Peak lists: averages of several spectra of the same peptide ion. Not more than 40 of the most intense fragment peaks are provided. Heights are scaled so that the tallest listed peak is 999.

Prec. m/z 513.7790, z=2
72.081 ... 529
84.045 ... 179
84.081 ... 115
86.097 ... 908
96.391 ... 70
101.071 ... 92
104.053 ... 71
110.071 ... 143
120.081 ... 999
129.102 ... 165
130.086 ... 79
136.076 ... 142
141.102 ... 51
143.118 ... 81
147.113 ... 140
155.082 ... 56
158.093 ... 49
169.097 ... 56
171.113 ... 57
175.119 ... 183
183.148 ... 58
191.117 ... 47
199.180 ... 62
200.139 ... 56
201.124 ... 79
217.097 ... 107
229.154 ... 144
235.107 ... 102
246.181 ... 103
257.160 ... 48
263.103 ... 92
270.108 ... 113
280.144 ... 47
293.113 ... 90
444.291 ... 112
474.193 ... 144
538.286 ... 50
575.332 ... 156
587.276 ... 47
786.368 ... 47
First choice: FDLLYEVK
Certainty: secure
Monoisotopic mass: 1025.5433 Da | Share of listed intensity explained: 65% | Backbone bonds with an ion: 4 of 7 | Residues the ladder does not order: F1-D2, Y5-E6
Explained peaks: 147.113: y1, 246.181: y2, 538.286: y4, 263.103: b2, 129.102: y1-H2O, 130.086: y1-NH3, 229.154: y2-NH3, 235.107: a2, 293.113: int. YE, 72.081: immonium V, 84.045: immonium E-H2O, 84.081: immonium K-NH3, 86.097: immonium L/I, 120.081: immonium F, 136.076: immonium Y

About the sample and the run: The sample was obtained from Escherichia coli. Method used for fragmentation: HCD.